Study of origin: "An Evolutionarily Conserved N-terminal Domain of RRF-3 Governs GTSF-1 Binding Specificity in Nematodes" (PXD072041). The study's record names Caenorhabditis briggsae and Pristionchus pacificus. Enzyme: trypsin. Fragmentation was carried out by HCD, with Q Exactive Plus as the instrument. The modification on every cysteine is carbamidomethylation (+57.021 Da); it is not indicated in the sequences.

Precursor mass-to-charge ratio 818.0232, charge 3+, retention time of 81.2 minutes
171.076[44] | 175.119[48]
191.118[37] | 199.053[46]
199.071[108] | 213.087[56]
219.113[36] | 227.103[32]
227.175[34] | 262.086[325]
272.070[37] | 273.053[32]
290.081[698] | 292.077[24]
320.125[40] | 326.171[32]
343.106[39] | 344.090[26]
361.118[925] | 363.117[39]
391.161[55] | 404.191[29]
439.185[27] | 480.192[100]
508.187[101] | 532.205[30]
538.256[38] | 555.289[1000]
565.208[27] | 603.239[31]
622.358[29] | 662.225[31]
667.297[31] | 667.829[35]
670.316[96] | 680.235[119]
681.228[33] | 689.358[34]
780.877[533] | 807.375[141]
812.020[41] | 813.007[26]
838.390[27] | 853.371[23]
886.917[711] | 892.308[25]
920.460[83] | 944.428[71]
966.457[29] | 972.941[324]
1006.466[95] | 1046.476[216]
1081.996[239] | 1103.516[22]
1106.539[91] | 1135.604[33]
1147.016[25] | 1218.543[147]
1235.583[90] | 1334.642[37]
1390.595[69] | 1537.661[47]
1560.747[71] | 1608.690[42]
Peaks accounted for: 555.289 = y5 | 361.118 = b3 | 886.917 = y15++ | 290.081 = b2 | 780.877 = y13++ | 262.086 = a2 | 972.941 = y17++ | 1081.996 = y19++ | 1046.476 = y18++ | 807.375 = y7 | 680.235 = b6 | 508.187 = b4 | 480.192 = a4 | 670.316 = y6 | 1106.539 = y9 | 1235.583 = y10 | 920.460 = y8 | 944.428 = y16++ | 1560.747 = y13 | 213.087 = internal DP | 391.161 = internal AFGD | 175.119 = y1 | 812.020 = parent-H2O+++ | 320.125 = internal FGD | 343.106 = b3-H2O | 191.118 = internal AF-CO | 1334.642 = y11 | 272.070 = b2-H2O | 219.113 = internal AF | 667.829 = y11++ | 326.171 = internal PEV | 227.103 = internal PE | 667.297 = internal PDPEVE | 662.225 = b6-H2O | 404.191 = y7++ | 565.208 = b5 | 439.185 = internal PDPE | 838.390 = y14++ | 892.308 = b8
Likeliest peptide: CEAFGDPDPEVEWLHDPGPER 99%
Formula: C107H150N28O37S | Intensity explained: 86% | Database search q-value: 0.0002 | Source protein: Basement membrane-specific heparan sulfate proteoglycan core protein (WBGene00099475, A0A8R1YA67) | Position in protein: 2725-2745